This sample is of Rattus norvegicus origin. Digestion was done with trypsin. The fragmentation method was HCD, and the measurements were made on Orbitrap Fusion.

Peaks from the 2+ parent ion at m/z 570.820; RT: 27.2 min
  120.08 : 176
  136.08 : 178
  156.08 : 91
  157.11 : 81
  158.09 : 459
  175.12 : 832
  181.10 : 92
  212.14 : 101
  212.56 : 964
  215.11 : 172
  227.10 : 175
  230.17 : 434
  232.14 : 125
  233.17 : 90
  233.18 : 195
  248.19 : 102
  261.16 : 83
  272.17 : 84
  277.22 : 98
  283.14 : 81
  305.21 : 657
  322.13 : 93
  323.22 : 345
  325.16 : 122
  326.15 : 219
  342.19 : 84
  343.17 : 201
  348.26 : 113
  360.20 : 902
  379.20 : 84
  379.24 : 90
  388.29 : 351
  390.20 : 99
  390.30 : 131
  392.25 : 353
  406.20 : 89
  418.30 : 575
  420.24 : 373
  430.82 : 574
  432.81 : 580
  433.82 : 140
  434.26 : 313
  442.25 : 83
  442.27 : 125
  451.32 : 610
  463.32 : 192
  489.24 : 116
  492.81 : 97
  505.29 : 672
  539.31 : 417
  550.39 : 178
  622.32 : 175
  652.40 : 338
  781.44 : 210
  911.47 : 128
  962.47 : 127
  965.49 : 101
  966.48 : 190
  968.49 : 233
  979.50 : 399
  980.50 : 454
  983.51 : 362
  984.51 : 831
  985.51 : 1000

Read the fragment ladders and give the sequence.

Precursor: m/z 570.820; charge: 2+; neutral mass: 1139.625 Da.

y series, read from the C-terminus, starting from water plus a proton (19.018):
y1 175.12: +156.10 = R
y2 232.14: +57.02 = G
y3 360.20: +128.06 = Q
y4 489.24: +129.04 = E
Gap from the last y ion to MH+: 651.39 = a gap, left open

In the b series, reading runs from the N-terminus and begins at a proton (1.007):
b1 392.25: +391.24 = S with the terminal +304.21
b2 539.31: +147.06 = F
b3 652.40: +113.09 = L/I
b4 781.44: +129.04 = E
What is left from the last b ion to MH+ less water: 341.18 = a gap, left open

The peptide (tmtpro)-SFLEQGR is the match, with a theoretical mass of 1139.626 Da. Caveat: nothing in these steps tells L from I.

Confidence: firm, 98%
Ion assignments: Imm-F (120.08), y(1)-H2O+ (157.11), y(1)-NH3+ (158.09), y(1)+ (175.12), y(2)-NH3+ (215.11), y(2)+ (232.14), tag ion (305.21), y(3)-H2O+ (342.19), y(3)-NH3+ (343.17), y(3)+ (360.20), internal-FLE (390.20), b(1)+ (392.25), y(4)+ (489.24), b(2)+ (539.31), b(3)+ (652.40), b(4)+ (781.44)